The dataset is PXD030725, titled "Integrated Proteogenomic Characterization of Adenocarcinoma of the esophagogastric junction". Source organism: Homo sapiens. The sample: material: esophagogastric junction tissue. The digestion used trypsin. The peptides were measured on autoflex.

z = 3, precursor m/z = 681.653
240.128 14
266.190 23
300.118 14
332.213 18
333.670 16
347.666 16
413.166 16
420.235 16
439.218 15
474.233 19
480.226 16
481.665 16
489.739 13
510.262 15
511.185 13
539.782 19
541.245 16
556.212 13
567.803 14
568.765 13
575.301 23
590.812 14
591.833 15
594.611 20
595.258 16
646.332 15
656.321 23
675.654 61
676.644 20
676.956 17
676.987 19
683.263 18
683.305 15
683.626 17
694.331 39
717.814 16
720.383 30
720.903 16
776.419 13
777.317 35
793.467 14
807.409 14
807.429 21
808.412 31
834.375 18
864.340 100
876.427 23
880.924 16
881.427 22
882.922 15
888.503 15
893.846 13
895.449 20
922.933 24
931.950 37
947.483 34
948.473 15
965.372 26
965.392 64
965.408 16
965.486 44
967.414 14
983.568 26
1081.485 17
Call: C(cam)SPHLVLSALTSDNHGATY - 0.90
PTMs: carbamidomethylation on C1; Chemical formula: C87H135N25O30S; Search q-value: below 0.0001; Protein: Hemopexin (HPX, P02790); Organism: Homo sapiens; Measured neutral mass: 2041.937 Da; Order not shown by the fragments: C1-L5, S8-A9, D13-A17, T18-Y19
Peak assignments: {"y8": 864.340, "y9": 965.392, "precursor-H2O(3+)": 675.654, "b9": 965.486, "b6": 694.331, "y7": 777.317, "b9-H2O": 947.483, "b18-NH3(2+)": 922.933, "b8-H2O": 876.427, "b17(2+) isotope": 881.427, "b9-H2O(2+)": 474.233, "b10(2+)": 539.782, "b5": 595.258, "b17(2+)": 880.924, "b6(2+)": 347.666, "b7": 807.409}